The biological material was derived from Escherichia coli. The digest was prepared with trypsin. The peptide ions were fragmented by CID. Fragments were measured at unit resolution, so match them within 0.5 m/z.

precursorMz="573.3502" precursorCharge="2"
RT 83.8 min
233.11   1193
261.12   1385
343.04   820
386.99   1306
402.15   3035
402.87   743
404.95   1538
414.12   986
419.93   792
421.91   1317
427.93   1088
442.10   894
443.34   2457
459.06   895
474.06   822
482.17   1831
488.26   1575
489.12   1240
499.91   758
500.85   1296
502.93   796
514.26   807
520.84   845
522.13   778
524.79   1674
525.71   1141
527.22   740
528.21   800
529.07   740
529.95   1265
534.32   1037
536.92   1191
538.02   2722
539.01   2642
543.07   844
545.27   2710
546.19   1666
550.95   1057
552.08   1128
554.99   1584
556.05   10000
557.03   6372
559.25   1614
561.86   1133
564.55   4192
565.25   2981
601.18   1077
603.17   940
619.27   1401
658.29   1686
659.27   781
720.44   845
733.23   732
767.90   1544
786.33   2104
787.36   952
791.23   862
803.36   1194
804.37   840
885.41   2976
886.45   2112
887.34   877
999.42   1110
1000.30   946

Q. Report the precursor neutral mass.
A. The value is 1144.686 Da, the product of (m/z − 1.00728) and 2.

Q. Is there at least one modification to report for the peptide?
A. None.

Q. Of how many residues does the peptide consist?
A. The peptide is 10 residues long.

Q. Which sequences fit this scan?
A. LFVQIGEVIK [99%]

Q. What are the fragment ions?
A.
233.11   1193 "a2"
261.12   1385 "b2"
343.04   820 "unknown"
386.99   1306 "unknown"
402.15   3035 "unknown"
402.87   743 "unknown"
404.95   1538 "unknown"
414.12   986 "unknown"
419.93   792 "unknown"
421.91   1317 "unknown"
427.93   1088 "unknown"
442.10   894 "unknown"
443.34   2457 "y8 2+"
459.06   895 "unknown"
474.06   822 "unknown"
482.17   1831 "unknown"
488.26   1575 "y4 or b4"
489.12   1240 "unknown"
499.91   758 "unknown"
500.85   1296 "unknown"
502.93   796 "unknown"
514.26   807 "unknown"
520.84   845 "unknown"
522.13   778 "unknown"
524.79   1674 "unknown"
525.71   1141 "unknown"
527.22   740 "y5-H2O"
528.21   800 "y5-NH3"
529.07   740 "unknown"
529.95   1265 "unknown"
534.32   1037 "unknown"
536.92   1191 "unknown"
538.02   2722 "unknown"
539.01   2642 "unknown"
543.07   844 "unknown"
545.27   2710 "y5"
546.19   1666 "unknown"
550.95   1057 "unknown"
552.08   1128 "unknown"
554.99   1584 "unknown"
556.05   10000 "unknown"
557.03   6372 "unknown"
559.25   1614 "unknown"
561.86   1133 "unknown"
564.55   4192 "prec-H2O 2+"
565.25   2981 "unknown"
601.18   1077 "unknown"
603.17   940 "unknown"
619.27   1401 "unknown"
658.29   1686 "y6 or b6"
659.27   781 "unknown"
720.44   845 "unknown"
733.23   732 "unknown"
767.90   1544 "unknown"
786.33   2104 "y7"
787.36   952 "unknown"
791.23   862 "unknown"
803.36   1194 "unknown"
804.37   840 "unknown"
885.41   2976 "y8"
886.45   2112 "unknown"
887.34   877 "unknown"
999.42   1110 "unknown"
1000.30   946 "unknown"

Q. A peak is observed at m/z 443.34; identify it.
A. m/z 443.34 is y8 2+: the last 8 residues (VQIGEVIK), charge 2+.

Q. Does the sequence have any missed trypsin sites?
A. No.

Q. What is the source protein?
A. Elongation factor P (efp, P0A6N6), residues 166 to 175.

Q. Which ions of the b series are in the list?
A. b2.